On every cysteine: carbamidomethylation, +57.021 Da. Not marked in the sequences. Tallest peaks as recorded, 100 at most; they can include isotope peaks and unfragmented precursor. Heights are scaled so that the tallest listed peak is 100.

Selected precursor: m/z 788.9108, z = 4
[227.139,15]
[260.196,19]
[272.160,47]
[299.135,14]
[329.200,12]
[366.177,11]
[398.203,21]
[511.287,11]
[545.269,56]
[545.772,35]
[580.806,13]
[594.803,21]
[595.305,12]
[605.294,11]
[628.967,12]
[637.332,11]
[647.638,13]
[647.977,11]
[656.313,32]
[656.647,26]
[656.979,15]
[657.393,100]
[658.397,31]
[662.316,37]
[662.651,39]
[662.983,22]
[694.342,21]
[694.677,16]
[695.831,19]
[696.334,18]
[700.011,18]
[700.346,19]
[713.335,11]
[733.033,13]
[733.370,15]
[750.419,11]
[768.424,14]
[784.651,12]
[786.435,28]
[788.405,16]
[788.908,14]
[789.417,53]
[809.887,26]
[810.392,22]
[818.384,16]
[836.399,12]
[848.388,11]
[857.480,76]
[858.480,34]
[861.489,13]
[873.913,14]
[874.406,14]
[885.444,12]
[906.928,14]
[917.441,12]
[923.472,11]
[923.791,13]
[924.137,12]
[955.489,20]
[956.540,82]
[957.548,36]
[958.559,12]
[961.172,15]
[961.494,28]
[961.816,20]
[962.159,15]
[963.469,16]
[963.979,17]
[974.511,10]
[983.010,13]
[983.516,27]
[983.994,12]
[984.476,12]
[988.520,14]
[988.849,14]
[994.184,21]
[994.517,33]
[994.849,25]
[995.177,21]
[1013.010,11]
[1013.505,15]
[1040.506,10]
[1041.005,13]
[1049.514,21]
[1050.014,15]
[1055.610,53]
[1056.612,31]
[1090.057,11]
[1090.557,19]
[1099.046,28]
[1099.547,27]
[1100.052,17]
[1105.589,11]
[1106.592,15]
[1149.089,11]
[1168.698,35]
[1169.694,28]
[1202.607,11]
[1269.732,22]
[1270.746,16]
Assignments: y2 +IK = 260.20 | y6 = 657.39 | y6++ = 329.20 | y7 +E = 786.44 | y8 +A = 857.48 | y9 +V = 956.54 | y10 +V = 1055.61 | y11 +L = 1168.70 | y12 +T = 1269.73 | y18++ = 983.01 | y20++ +DV = 1090.06 | y25+++ = 923.47 | y27+++ +VI = 994.18 | b3 +TAV = 272.16 | b6 +IDH = 637.33 | b7 +I = 750.42 | b9 +SH = 974.51 | b10++ +D = 545.27 | b11++ +V = 594.80 | b13++ +SD = 695.83 | b15++ +LD = 809.89 | b16++ +Q = 873.91 | b18+++ +HT = 662.32 | b19++ +L = 1049.51 | b19+++ = 700.01 | b20++ +V = 1099.05 | b20+++ = 733.03 | y7-H2O = 768.42 | b19-H2O++ = 1040.51 | precursor-NH3++++ = 784.65 | precursor++++ = 788.91 | internal PSN = 299.14 | internal IDH = 366.18 | internal PSNV = 398.20 | internal PSNVI = 511.29 | b10++ isotope = 545.77 | b11++ isotope = 595.31 | y6 isotope = 658.40 | b18+++ isotope = 662.65 | b18+++ 2nd isotope = 662.98 | b13++ isotope = 696.33 | b19+++ isotope = 700.35 | b20+++ isotope = 733.37 | b15++ isotope = 810.39 | y8 isotope = 858.48 | y9 isotope = 957.55 | y9 2nd isotope = 958.56 | y18++ isotope = 983.52 | y27+++ isotope = 994.52 | y27+++ 2nd isotope = 994.85 | y27+++ 3rd isotope = 995.18 | b19-H2O++ isotope = 1041.01 | b19++ isotope = 1050.01 | y10 isotope = 1056.61 | y20++ isotope = 1090.56 | b20++ isotope = 1099.55 | b20++ 2nd isotope = 1100.05 | y11 isotope = 1169.69 | y12 isotope = 1270.75
Peptide call: TAVIDHISHDVSDLDQHTLVVAEPSNVIK [high, 99%]
Mass error: -0.3 ppm
Matched intensity: 70%
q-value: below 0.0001
Neutral mass: 3151.614 Da

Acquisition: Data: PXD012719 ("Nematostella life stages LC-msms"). The origin of the sample is Nematostella vectensis. The proteins were cleaved with trypsin. For these measurements the instrument was Q Exactive and fragmentation was done by HCD.